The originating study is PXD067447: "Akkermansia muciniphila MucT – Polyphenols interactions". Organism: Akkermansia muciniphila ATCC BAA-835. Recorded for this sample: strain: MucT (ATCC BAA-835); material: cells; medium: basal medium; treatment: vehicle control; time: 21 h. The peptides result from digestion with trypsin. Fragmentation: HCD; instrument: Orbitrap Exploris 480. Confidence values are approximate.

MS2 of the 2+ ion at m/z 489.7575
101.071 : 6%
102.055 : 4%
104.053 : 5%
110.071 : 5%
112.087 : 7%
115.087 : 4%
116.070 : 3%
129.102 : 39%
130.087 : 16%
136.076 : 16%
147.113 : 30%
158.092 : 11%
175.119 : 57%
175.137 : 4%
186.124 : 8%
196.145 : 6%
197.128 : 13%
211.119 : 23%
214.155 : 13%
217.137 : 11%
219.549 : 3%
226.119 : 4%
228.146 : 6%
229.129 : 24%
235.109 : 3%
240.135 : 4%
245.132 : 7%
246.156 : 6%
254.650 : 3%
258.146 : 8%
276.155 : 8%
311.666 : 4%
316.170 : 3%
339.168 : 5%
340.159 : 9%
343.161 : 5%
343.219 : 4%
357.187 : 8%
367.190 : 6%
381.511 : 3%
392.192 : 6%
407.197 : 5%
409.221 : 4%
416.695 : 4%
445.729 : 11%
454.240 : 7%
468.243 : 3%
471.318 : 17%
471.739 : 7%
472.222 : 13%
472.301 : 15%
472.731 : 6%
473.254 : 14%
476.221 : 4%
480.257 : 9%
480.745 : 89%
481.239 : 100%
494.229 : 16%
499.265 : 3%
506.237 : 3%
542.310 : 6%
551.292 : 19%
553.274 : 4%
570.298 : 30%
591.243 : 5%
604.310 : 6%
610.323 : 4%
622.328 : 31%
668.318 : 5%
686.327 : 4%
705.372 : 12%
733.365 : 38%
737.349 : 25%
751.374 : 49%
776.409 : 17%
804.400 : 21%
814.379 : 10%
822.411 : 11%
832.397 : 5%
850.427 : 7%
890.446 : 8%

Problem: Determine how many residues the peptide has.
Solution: The peptide has 9 residues.

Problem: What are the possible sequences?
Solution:
* AREAAAYAR - probable

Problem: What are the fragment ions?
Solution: Imm-E = 102.055 | Imm-R-NH3 = 112.087 | Imm-Y = 136.076 | y1-NH3 = 158.092 | y1 = 175.119 | b2-NH3 = 211.119 | b2 = 228.146 | y2-NH3 = 229.129 | int. AY = 235.109 | y2 = 246.156 | y5++ = 276.155 | y6++ = 311.666 | b3-NH3 = 340.159 | int. EAAA = 343.161 | b3 = 357.187 | b7++ = 367.190 | y3-NH3 = 392.192 | y3 = 409.221 | y8-NH3++ = 445.729 | y8++ = 454.240 | y4 = 480.257 | prec-H2O++ = 480.745 | prec-NH3++ = 481.239 | b5 = 499.265 | y5 = 551.292 | b6-NH3 = 553.274 | b6 = 570.298 | y6 = 622.328 | a7 = 705.372 | b7 = 733.365 | y7 = 751.374 | a8 = 776.409 | b8 = 804.400 | y8-NH3 = 890.446

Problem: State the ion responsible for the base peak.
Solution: That's prec-NH3++ at m/z 481.239, in other words the whole peptide after loss of ammonia.

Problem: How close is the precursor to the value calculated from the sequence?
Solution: Against the calculated m/z of 489.7594, the error is -3.9 ppm.